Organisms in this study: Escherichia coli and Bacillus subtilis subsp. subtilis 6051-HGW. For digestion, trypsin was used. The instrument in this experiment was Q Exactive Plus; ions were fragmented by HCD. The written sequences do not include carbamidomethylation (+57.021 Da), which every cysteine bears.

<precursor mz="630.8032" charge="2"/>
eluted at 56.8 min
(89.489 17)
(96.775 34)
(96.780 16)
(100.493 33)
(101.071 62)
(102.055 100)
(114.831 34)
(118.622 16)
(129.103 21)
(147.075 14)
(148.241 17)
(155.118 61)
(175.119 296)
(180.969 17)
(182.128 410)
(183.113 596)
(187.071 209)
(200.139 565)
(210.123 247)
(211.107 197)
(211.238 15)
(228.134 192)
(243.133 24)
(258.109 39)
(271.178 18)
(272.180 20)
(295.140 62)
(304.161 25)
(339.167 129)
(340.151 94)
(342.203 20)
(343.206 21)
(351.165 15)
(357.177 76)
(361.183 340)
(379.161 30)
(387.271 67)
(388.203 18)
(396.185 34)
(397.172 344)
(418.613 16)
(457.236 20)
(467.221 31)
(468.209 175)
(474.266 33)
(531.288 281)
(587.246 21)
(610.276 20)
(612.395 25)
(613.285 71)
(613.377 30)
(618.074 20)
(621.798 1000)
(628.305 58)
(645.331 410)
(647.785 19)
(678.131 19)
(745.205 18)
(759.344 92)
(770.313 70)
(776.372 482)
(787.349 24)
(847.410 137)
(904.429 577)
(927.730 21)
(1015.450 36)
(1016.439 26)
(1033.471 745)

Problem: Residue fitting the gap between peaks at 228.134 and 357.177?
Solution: The match is glutamate (E): gap 129.043, residue mass 129.043.

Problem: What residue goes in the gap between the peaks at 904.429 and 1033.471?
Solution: The gap is 129.042, which matches glutamate (E), residue mass 129.043.

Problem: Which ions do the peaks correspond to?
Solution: a1+ 101.071; imm E 102.055; y1+ 175.119; EG internal 187.071; a2+ 200.139; b2-H2O+ 210.123; b2-NH3+ 211.107; b2+ 228.134; EGA internal 258.109; y2+ 304.161; b3-H2O+ 339.167; b3-NH3+ 340.151; b3+ 357.177; y3+ 361.183; b4-H2O+ 396.185; b4-NH3+ 397.172; y4-NH3+ 457.236; b5-H2O+ 467.221; b5-NH3+ 468.209; y4+ 474.266; y5+ 531.288; parent-H2O++ 621.798; y6-NH3+ 628.305; y6+ 645.331; y7-NH3+ 759.344; b8-NH3+ 770.313; y7+ 776.372; y8+ 847.410; y9+ 904.429; y10-NH3+ 1016.439; y10+ 1033.471

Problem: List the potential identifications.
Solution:
1. QVEGAMNGIGER, probability 99%

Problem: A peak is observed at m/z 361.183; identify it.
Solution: For m/z 361.183, the assignment is y3+: the last 3 residues (GER), charge 1+.